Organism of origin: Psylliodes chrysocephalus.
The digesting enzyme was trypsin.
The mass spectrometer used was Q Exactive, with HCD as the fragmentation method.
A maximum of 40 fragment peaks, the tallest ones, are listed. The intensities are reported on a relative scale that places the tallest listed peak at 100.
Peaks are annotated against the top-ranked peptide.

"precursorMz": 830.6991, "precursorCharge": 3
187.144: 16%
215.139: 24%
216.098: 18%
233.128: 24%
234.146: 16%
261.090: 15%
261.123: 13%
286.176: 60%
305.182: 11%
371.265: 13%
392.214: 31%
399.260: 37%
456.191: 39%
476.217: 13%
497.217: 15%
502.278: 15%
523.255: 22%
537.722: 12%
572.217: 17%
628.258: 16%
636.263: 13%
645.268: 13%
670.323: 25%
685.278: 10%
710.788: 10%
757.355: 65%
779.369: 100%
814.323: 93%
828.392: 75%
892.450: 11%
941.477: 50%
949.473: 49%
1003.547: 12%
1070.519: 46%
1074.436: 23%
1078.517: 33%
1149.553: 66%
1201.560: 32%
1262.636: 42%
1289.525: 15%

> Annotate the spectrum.
234.146 (y_2 +SK); 305.182 (y_3 +A); 392.214 (y_4 +S); 523.255 (y_5 +M); 670.323 (y_6 +F); 757.355 (y_7 +S); 828.392 (y_8 +A); 941.477 (y_9 +L); 1070.519 (y_10 +E); 1201.560 (y_11 +M); 497.217 (b_4); 628.258 (b_5 +M); 685.278 (b_6 +G); 814.323 (b_7 +E); 456.191 (b_8++ +P); 1074.436 (b_9 +Y); 537.722 (b_9++); 1289.525 (b_11 +SQ); 645.268 (b_11++); 710.788 (b_12++ +M); 636.263 (b_11-H2O++); 216.098 (int SQ); 233.128 (int PY-CO); 261.090 (int EM); 261.123 (int PY); 476.217 (int PYSQ)

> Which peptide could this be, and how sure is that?
VMHEMGEPYSQMELASFMSASK
Conf.: 0.99
Not ruled out: none
Probable co-eluting peptide: TIAIIAEGIPENYTR (2+), giving 215.139 (b_2); 286.176 (b_3); 399.260 (b_4); 779.369 (y_6); 892.450 (y_7); 949.473 (y_8); 1078.517 (y_9); 1149.553 (y_10); 1262.636 (y_11)